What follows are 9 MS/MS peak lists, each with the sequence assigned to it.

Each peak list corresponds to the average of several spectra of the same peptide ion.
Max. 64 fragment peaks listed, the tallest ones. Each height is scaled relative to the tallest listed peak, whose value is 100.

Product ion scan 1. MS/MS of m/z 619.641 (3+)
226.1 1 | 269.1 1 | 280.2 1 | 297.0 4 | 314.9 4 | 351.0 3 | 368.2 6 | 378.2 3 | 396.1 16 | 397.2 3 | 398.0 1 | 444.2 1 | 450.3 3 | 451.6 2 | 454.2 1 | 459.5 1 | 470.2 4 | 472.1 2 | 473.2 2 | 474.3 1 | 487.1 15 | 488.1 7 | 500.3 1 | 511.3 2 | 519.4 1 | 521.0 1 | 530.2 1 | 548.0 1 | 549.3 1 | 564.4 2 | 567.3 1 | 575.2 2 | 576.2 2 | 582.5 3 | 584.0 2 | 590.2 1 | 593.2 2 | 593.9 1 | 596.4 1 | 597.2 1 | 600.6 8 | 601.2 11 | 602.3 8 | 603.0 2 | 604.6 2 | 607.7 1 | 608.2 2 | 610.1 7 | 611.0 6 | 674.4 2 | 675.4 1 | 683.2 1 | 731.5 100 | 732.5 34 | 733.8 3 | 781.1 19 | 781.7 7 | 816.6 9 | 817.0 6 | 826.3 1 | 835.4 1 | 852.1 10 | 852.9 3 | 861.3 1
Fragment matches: 368.2 a5; 378.2 b5-H2O; 396.1 b5; 397.2 b5+i; 564.4 a7; 600.6 y17(3+); 731.5 y13(2+); 781.1 y14(2+); 816.6 y15(2+); 852.1 y16(2+)
Suggested sequence: GPAAVPVDQDAGMGYRPR [strong]

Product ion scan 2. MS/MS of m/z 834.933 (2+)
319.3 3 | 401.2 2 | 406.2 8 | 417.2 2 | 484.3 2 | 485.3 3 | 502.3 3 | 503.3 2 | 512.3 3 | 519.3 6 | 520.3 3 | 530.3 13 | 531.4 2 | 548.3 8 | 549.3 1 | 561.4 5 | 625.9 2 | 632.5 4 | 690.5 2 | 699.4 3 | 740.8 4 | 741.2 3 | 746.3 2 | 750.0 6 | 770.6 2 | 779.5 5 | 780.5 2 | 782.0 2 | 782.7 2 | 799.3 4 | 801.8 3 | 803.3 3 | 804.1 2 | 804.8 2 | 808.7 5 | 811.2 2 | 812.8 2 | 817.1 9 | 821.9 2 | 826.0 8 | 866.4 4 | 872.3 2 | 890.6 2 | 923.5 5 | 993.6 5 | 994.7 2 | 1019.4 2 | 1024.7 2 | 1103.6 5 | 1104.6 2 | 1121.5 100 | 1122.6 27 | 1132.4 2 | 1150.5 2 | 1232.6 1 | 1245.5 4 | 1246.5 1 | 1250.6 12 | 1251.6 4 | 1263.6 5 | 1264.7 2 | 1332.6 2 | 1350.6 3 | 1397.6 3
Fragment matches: 319.3 y3; 401.2 b4-H2O; 406.2 y4; 502.3 y5-NH3; 519.3 y5; 530.3 b5-H2O; 531.4 b5-H2O+i; 548.3 b5; 549.3 b5+i; 561.4 y11(2+); 632.5 y6; 699.4 y13(2+); 750.0 y14(2+); 779.5 y7; 780.5 y7+i; 803.3 b8; 826.0 precursor-H2O(2+); 866.4 y8; 923.5 y9; 1019.4 b10-H2O; 1103.6 y11-H2O; 1121.5 y11; 1122.6 y11+i; 1150.5 b11; 1232.6 y12-H2O; 1250.6 y12; 1251.6 y12+i; 1263.6 b12; 1264.7 b12+i; 1350.6 b13
Suggested sequence: GLTFEPTGSFLLSGSR [very strong]

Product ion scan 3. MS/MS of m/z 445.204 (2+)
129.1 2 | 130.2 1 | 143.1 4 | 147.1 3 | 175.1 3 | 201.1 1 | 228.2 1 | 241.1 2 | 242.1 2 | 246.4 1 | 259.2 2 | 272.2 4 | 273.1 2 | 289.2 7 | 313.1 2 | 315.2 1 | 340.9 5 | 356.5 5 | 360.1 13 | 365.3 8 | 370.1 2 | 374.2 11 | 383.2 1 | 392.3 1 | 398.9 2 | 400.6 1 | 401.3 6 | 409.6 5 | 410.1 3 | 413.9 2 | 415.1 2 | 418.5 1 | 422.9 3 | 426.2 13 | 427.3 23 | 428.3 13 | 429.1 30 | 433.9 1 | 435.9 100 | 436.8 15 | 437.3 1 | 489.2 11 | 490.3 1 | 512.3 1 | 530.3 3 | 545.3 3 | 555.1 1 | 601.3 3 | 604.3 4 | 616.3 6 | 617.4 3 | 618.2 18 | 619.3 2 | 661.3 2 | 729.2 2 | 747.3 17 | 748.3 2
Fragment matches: 143.1 b2; 175.1 y1; 289.2 y2; 360.1 y3; 365.3 y6-H2O(2+); 374.2 y6(2+); 401.3 b4; 435.9 precursor-H2O(2+); 489.2 y4; 490.3 y4+i; 530.3 b5; 618.2 y5; 619.3 y5+i; 729.2 y6-H2O; 747.3 y6; 748.3 y6+i
Suggested sequence: AAEEEANR [very strong]

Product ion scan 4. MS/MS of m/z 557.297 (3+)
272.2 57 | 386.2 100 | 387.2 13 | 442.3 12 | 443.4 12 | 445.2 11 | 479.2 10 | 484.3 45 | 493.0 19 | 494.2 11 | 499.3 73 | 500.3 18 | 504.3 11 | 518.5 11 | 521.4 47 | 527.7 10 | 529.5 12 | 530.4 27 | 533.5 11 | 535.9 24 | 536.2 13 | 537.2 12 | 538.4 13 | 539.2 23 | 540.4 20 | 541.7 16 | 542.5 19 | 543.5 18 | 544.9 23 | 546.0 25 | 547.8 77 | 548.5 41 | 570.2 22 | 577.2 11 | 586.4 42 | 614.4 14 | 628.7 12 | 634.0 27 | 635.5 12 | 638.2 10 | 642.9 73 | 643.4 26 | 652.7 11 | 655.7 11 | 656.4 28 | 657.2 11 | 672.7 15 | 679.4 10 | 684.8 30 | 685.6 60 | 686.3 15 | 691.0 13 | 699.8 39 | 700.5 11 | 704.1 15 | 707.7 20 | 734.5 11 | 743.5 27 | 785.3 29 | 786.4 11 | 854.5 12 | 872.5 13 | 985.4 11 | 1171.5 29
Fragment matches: 272.2 y2; 386.2 y3; 387.2 y3+i; 442.3 b4; 484.3 b9-H2O(2+); 499.3 y4; 500.3 y4+i; 570.2 y5; 586.4 b11(2+); 634.0 b12-H2O(2+); 642.9 b12(2+); 656.4 b6; 679.4 y12(2+); 685.6 y6; 691.0 b13-H2O(2+); 699.8 b13(2+); 743.5 y13(2+); 785.3 b7; 786.4 b7+i; 872.5 b8; 985.4 b9; 1171.5 b11
Suggested sequence: ALQETLESLDALNPR [very strong]

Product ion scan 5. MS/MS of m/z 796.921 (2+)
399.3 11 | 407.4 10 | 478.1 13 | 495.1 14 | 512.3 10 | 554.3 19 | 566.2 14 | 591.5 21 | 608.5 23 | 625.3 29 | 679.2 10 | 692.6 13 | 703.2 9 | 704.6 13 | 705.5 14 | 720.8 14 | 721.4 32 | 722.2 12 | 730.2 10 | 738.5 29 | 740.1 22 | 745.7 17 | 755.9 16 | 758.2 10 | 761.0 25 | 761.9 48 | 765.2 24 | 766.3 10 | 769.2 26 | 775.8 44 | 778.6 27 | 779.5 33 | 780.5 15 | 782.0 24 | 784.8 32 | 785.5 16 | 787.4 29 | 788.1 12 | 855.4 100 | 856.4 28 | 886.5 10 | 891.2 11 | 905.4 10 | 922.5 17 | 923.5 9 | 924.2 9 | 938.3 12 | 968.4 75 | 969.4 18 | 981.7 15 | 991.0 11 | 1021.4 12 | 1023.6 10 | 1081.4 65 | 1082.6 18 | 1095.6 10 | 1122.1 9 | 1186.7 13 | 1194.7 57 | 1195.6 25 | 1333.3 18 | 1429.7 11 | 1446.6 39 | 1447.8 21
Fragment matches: 399.3 b4; 407.4 y3; 495.1 b5-NH3; 512.3 b5; 554.3 y4; 625.3 y5 or b6; 721.4 b7-NH3; 738.5 b7; 740.1 y6; 788.1 precursor-H2O(2+); 855.4 y7; 856.4 y7+i; 968.4 y8; 969.4 y8+i; 1021.4 b10-H2O; 1081.4 y9; 1082.6 y9+i; 1186.7 b11; 1194.7 y10; 1195.6 y10+i; 1429.7 b13-NH3; 1446.6 b13
Suggested sequence: GNNILLIDDAM[Oxidation]FLK [very strong]

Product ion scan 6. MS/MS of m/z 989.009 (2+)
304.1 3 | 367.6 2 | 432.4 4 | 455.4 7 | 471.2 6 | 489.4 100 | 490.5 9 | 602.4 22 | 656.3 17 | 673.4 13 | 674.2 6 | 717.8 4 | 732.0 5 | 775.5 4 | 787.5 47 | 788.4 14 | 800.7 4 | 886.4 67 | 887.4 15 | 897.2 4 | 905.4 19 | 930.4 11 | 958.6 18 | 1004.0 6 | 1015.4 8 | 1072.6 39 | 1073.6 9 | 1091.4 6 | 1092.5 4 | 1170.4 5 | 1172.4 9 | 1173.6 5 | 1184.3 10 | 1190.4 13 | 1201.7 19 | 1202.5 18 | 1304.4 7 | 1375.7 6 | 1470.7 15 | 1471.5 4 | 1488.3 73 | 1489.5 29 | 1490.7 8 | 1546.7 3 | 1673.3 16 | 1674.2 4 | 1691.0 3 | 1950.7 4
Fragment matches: 304.1 y2; 432.4 y3; 471.2 y4-H2O; 489.4 y4; 490.5 y4+i; 602.4 y5; 656.3 y6-NH3; 673.4 y6; 787.5 y7; 788.4 y7+i; 886.4 y8; 905.4 b7; 1072.6 y10; 1091.4 b9; 1092.5 b9+i; 1190.4 b10; 1201.7 y11; 1202.5 y11+i; 1375.7 b12; 1470.7 b13-H2O; 1471.5 b13-H2O+i
Suggested sequence: FC[Carbamidomethyl]LELLESVVNAIGQER [very strong]

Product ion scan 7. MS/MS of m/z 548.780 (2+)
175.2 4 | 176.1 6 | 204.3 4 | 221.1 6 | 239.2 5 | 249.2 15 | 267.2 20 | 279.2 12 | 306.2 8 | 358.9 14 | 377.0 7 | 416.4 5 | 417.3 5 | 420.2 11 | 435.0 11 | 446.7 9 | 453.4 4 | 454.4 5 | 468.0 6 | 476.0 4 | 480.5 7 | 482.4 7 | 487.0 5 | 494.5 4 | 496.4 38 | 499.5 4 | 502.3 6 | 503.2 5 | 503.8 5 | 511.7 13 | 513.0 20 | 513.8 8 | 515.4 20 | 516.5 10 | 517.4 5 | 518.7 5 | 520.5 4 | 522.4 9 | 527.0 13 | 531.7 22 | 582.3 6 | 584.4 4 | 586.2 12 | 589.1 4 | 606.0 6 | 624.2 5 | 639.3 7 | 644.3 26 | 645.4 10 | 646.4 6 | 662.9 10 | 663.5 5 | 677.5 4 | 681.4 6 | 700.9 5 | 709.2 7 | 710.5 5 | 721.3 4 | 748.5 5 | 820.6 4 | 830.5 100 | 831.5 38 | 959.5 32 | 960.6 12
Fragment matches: 175.2 y1; 239.2 a2; 249.2 b2-H2O; 267.2 b2; 416.4 y3; 515.4 y4; 582.3 b4; 644.3 y5; 645.4 y5+i; 681.4 b5; 830.5 y6; 831.5 y6+i; 959.5 y7; 960.6 y7+i
Suggested sequence: HEWEVQIR [very strong]

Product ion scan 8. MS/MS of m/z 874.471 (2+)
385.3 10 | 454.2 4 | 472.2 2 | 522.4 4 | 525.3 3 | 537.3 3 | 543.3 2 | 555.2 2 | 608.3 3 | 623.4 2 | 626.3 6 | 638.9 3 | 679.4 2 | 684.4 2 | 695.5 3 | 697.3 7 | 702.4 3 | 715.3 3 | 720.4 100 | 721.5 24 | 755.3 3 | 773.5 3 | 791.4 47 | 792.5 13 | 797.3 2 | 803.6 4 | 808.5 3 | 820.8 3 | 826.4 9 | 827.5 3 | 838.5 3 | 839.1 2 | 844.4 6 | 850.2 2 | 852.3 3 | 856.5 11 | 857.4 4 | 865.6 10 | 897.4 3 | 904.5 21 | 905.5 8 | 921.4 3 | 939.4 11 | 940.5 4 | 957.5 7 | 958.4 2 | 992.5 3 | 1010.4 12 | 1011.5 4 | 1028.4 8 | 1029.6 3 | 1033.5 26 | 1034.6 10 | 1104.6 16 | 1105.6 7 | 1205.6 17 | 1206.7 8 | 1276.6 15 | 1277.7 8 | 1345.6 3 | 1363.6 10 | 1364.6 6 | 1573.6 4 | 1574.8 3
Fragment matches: 385.3 y3; 454.2 b5-H2O; 472.2 b5; 522.4 y4; 525.3 b6-H2O; 543.3 b6; 623.4 y5; 626.3 b7-H2O; 638.9 y12(2+); 695.5 y13(2+); 697.3 b8-H2O; 702.4 y6-H2O; 715.3 b8; 720.4 y6; 721.5 y6+i; 773.5 y7-H2O; 791.4 y7; 792.5 y7+i; 826.4 b9-H2O; 827.5 b9-H2O+i; 839.1 y16(2+); 844.4 b9; 865.6 precursor-H2O(2+); 904.5 y8; 905.5 y8+i; 939.4 b10-H2O; 940.5 b10-H2O+i; 957.5 b10; 958.4 b10+i; 1010.4 b11-H2O; 1011.5 b11-H2O+i; 1028.4 b11; 1029.6 b11+i; 1033.5 y9; 1034.6 y9+i; 1104.6 y10; 1105.6 y10+i; 1205.6 y11; 1206.7 y11+i; 1276.6 y12; 1277.7 y12+i; 1345.6 b14-H2O; 1363.6 b14; 1364.6 b14+i
Suggested sequence: AASEIATAELAPTHPIR [very strong]

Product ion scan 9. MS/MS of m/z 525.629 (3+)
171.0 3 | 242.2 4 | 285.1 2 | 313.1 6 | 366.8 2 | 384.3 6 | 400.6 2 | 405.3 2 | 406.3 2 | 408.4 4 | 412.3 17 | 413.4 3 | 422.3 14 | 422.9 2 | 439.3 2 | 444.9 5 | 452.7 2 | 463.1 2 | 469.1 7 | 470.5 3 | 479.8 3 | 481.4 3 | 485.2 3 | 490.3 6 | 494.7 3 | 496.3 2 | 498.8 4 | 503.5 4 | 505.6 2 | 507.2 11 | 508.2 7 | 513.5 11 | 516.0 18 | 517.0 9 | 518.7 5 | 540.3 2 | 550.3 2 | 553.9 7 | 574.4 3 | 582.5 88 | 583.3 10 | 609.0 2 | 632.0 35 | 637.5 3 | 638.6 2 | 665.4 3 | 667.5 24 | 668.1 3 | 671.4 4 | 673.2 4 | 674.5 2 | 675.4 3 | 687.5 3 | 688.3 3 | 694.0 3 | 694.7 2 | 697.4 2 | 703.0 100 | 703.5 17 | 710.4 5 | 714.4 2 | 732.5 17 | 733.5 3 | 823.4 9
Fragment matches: 171.0 b2; 242.2 b3; 313.1 b4; 412.3 b5; 413.4 b5+i; 422.3 b9(2+); 444.9 y7(2+); 540.3 b7; 553.9 y9(2+); 582.5 y10(2+); 632.0 y11(2+); 667.5 y12(2+); 687.5 b8; 703.0 y13(2+); 732.5 y6; 733.5 y6+i
Suggested sequence: GIAAVGAFRPEIVM[Oxidation]K [very strong]

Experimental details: The sample originates from Schizosaccharomyces pombe. Precursor fragmentation: CID. Expect fragment mass errors of up to 0.5 m/z.